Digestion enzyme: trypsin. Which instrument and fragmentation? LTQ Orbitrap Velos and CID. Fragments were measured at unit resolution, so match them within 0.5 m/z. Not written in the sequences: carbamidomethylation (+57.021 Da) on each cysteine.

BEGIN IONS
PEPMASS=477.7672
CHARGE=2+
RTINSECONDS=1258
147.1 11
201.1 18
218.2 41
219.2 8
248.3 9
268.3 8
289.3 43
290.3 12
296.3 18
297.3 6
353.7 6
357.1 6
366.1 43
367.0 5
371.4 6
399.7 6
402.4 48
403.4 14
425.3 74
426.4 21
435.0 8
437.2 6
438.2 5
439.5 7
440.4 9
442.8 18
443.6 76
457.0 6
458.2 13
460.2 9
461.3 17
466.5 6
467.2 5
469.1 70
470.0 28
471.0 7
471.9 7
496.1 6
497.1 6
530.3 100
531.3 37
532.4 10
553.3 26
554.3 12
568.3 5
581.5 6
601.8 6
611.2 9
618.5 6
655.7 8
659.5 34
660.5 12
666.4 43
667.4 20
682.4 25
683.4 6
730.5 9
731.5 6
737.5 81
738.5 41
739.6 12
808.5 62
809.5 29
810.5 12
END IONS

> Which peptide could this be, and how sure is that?
(pyro)-QLAEQLAAK
Assignment confidence: high, 99%
Close rivals: none in contention

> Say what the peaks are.
147.1 = y1 +K | 218.2 = y2 +A | 289.3 = y3 +A | 402.4 = y4 +L | 530.3 = y5 +Q | 659.5 = y6 +E | 730.5 = y7 +A | 366.1 = y7 2+ | 296.3 = b3 +(pyro)-QLA | 425.3 = b4 +E | 553.3 = b5 +Q | 666.4 = b6 +L | 737.5 = b7 +A | 808.5 = b8 +A | 268.3 = a3 | 469.1 = parent-H2O 2+ | 403.4 = y4 13C | 426.4 = b4 13C | 531.3 = y5 13C | 554.3 = b5 13C | 660.5 = y6 13C | 667.4 = b6 13C | 738.5 = b7 13C | 809.5 = b8 13C

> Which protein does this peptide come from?
Ribosomal_protein_L19e_-_putative (LINF_060009400, A0A6L0WM87), residues 154 to 162; number of other genes with the same peptide: 1.

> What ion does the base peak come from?
At m/z 530.3: y5, corresponding to the last 5 residues (QLAAK), charge 1+.

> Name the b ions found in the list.
b3, b4, b5, b6, b7 and b8.

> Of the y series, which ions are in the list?
y1, y2, y3, y4, y5, y6 and y7.